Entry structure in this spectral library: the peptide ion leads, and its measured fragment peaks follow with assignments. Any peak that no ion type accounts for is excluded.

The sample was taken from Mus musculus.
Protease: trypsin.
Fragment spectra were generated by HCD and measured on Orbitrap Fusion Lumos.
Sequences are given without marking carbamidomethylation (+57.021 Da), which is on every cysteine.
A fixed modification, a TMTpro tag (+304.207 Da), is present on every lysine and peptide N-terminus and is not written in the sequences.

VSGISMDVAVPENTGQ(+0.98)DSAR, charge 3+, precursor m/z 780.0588
104.053 / 8 [imm M]
175.119 / 15 [y1]
191.084 / 5 [internal SM-28]
199.107 / 8 [internal PE-28]
219.079 / 7 [internal SM]
227.102 / 8 [internal PE]
247.075 / 12 [internal MD]
305.215 / 15 [whole tag]
333.189 / 24 [y3]
334.107 / 26 [internal SMD]
341.145 / 7 [internal PEN]
404.284 / 18 [b1]
448.216 / 4 [y4]
491.316 / 7 [b2]
538.238 / 11 [y10^2]
548.337 / 22 [b3]
633.424 / 8 [a4]
634.279 / 5 [y6]
661.422 / 54 [b4]
730.442 / 12 [b5-18]
735.326 / 5 [y7]
748.453 / 25 [b5]
849.372 / 20 [y8]
879.501 / 5 [b6]
976.510 / 6 [b7-18]
978.416 / 6 [y9]
994.521 / 60 [b7]
1057.453 / 6 [y10-18]
1075.466 / 100 [y10]
1093.590 / 7 [b8]
1164.620 / 9 [b9]
1165.630 / 10 [b9 iso1]
1174.533 / 8 [y11]
1245.566 / 7 [y12]
1246.568 / 9 [y12 iso1]
Confidence in the match: strong

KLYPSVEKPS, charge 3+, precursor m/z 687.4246
203.103 / 16 [y2]
305.215 / 49 [whole tag]
369.262 / 32 [b1^2]
425.805 / 58 [b2^2]
507.337 / 100 [b3^2]
599.379 / 23 [b5^2]
635.406 / 19 [y3]
648.916 / 12 [b6^2]
713.435 / 17 [b7^2]
737.520 / 18 [b1]
764.449 / 18 [y4]
845.507 / 41 [y5-18]
850.600 / 14 [b2]
863.518 / 8 [y5]
1013.667 / 27 [b3]
1047.603 / 63 [y7]
1210.671 / 14 [y8]
Confidence in the match: very strong